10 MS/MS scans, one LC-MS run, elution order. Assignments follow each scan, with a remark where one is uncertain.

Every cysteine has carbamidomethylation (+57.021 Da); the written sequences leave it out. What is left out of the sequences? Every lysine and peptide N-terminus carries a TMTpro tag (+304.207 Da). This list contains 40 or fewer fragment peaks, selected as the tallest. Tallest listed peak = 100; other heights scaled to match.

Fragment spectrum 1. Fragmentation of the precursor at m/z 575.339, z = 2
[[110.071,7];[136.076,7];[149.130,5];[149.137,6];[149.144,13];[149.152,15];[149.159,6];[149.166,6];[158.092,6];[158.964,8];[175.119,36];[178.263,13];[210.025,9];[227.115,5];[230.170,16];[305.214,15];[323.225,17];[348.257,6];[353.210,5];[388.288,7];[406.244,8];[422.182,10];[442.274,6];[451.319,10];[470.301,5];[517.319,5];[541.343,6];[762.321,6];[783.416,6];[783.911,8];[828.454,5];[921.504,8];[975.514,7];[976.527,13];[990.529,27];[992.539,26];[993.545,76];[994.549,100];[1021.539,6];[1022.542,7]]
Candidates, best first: {"HVYLSAR": "35%"}
Neutral mass: 1148.663 Da
Assignments: 175.119 [y1], 305.214 [intact tag], 110.071 [immonium H], 136.076 [immonium Y], 442.274 [b1], 541.343 [b2], 158.092 [y1-NH3]

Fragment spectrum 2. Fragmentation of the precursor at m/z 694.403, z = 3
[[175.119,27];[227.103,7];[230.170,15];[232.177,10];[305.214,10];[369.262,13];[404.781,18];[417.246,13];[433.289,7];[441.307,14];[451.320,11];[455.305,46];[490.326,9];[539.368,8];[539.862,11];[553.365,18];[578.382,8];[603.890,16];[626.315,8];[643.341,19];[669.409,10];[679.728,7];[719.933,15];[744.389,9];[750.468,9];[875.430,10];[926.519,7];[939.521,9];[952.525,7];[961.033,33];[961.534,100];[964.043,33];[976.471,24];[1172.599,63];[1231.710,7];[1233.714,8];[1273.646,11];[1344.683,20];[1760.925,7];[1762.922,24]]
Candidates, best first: {"KASYSHNFSK": "30%"}
Neutral mass: 2080.187 Da
Assignments: 1344.683 [y9], 404.781 [b2^2], 369.262 [b1^2], 451.320 [y1], 1273.646 [y8], 305.214 [intact tag]

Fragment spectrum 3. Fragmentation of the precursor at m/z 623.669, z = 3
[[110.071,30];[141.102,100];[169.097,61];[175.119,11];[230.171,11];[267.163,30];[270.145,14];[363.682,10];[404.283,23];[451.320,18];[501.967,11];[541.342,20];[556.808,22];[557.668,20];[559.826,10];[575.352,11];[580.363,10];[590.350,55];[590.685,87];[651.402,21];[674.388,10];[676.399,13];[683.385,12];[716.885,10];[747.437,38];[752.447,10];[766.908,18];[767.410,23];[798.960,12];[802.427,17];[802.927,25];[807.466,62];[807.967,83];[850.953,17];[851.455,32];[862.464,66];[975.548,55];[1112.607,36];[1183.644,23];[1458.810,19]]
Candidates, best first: unknown
Neutral mass: 1867.985 Da

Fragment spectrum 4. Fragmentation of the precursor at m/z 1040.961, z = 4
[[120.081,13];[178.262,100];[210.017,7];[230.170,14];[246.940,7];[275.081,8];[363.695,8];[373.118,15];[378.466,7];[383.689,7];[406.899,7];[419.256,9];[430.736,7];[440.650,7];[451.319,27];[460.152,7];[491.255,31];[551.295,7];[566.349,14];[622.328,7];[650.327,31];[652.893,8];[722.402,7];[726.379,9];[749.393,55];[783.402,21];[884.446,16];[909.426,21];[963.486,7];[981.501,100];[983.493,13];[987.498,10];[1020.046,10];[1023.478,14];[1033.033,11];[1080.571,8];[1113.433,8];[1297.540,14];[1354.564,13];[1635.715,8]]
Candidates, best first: unassigned
Neutral mass: 4159.815 Da

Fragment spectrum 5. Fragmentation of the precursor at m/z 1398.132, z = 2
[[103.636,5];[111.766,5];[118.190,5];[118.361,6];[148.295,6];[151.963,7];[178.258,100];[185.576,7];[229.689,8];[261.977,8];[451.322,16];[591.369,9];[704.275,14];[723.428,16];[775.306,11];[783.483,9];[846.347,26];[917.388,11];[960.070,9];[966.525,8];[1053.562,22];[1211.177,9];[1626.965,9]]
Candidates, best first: unknown
Neutral mass: 2794.249 Da

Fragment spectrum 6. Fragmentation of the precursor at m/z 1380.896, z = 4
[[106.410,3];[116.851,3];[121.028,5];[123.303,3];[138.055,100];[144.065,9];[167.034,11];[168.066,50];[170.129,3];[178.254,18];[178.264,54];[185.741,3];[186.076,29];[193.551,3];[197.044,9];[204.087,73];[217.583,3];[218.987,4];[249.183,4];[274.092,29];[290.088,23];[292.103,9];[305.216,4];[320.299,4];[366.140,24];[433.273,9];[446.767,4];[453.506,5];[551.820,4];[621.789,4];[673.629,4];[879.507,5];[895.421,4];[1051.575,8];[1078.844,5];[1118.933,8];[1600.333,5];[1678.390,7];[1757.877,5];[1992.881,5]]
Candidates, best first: unassigned
Neutral mass: 5519.555 Da

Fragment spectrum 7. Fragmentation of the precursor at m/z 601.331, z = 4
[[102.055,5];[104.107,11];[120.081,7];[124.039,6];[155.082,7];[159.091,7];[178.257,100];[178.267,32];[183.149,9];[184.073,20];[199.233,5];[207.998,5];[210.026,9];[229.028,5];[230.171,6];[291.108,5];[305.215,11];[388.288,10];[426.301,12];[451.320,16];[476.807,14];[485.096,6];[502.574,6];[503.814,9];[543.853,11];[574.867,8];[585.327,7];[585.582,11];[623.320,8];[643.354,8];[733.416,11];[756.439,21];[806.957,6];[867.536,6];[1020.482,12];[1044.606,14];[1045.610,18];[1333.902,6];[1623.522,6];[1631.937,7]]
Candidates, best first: no confident match
Neutral mass: 2401.295 Da

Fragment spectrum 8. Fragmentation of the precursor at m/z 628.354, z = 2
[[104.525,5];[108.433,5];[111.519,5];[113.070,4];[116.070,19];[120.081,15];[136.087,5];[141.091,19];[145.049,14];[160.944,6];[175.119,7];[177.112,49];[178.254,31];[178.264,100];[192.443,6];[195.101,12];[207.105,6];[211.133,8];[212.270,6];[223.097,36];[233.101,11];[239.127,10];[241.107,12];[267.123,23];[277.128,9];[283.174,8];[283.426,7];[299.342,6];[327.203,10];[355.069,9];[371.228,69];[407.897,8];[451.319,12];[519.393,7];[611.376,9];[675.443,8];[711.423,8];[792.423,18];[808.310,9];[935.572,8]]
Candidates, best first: unidentified
Neutral mass: 1254.693 Da

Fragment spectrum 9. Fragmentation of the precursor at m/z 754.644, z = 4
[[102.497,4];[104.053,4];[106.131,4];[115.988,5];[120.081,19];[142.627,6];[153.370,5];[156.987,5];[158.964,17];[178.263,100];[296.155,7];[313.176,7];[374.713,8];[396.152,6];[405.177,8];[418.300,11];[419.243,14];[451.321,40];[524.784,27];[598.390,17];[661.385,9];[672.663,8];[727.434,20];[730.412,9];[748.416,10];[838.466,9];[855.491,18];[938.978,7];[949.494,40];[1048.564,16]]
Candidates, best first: no peptide assigned
Neutral mass: 3014.547 Da
Seems to contain ions of: IEGGSSNVFSMFEQTQIQEFK, 4+, precursor 754.39. Ions: 451.321 [y1], 598.390 [y2], 661.385 [b4], 727.434 [y3], 748.416 [b5], 855.491 [y4], 949.494 [b7], 1048.564 [b8]

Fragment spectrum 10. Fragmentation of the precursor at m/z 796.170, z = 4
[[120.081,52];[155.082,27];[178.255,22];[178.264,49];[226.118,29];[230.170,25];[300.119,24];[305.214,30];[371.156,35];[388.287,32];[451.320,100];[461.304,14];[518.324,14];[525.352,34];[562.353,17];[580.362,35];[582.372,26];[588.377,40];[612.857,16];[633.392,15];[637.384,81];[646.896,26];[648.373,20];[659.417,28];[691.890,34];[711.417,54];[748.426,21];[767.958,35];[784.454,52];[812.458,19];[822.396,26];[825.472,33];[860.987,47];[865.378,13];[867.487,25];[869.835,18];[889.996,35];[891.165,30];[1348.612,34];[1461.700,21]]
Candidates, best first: unassigned
Neutral mass: 3180.651 Da

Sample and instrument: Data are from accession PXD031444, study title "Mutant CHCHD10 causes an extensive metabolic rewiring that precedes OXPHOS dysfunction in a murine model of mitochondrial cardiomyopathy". Organism(s): Mus musculus. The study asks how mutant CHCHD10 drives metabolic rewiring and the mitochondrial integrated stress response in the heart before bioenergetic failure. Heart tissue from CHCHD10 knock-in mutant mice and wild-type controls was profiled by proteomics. Conditions of this sample: material: heart. For digestion, trypsin was used. These are HCD spectra acquired on Orbitrap Fusion Lumos.